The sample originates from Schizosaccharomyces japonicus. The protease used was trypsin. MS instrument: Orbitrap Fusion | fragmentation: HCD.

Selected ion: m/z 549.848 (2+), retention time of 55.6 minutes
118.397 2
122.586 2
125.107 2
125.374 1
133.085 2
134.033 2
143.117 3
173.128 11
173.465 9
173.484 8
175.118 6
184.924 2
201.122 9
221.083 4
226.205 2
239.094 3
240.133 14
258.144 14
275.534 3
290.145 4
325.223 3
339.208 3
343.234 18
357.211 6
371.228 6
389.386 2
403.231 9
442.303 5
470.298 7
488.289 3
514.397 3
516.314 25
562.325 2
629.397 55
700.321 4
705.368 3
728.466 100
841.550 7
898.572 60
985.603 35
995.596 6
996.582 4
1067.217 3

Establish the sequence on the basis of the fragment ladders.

The neutral mass is 1097.681 Da for the 2+ precursor at m/z 549.848.

The y series is read from the C-terminus and starts from water plus a proton (19.018):
y1 175.118: +156.100 = R
y2 290.145: +115.027 = D
y3 403.231: +113.086 = L/I
y4 516.314: +113.083 = L/I
y5 629.397: +113.083 = L/I
y6 728.466: +99.069 = V
y7 841.550: +113.084 = L/I
y8 898.572: +57.022 = G
y9 985.603: +87.031 = S
Mass difference, last y ion to MH+: 113.09 = L/I

For the b series, read from the N-terminus and start from a proton (1.007):
b2 201.122: +200.115 = a gap that could be L/I + S, or T + V
b3 258.144: +57.022 = G
b4 371.228: +113.084 = L/I
b5 470.298: +99.070 = V

The peptide assignment is LSGIVLLLDR, for which the calculated mass is 1097.681 Da. Note that the steps do not separate L from I.

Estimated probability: 99%
Peak labels: a2 (173.13), y1 (175.12), b2 (201.12), b3-H2O (240.13), b3 (258.14), y2 (290.15), a4 (343.23), int(SGIV) (357.21), b4 (371.23), y3 (403.23), a5 (442.30), b5 (470.30), y4 (516.31), y5 (629.40), y6 (728.47), y7 (841.55), y8 (898.57), y9 (985.60)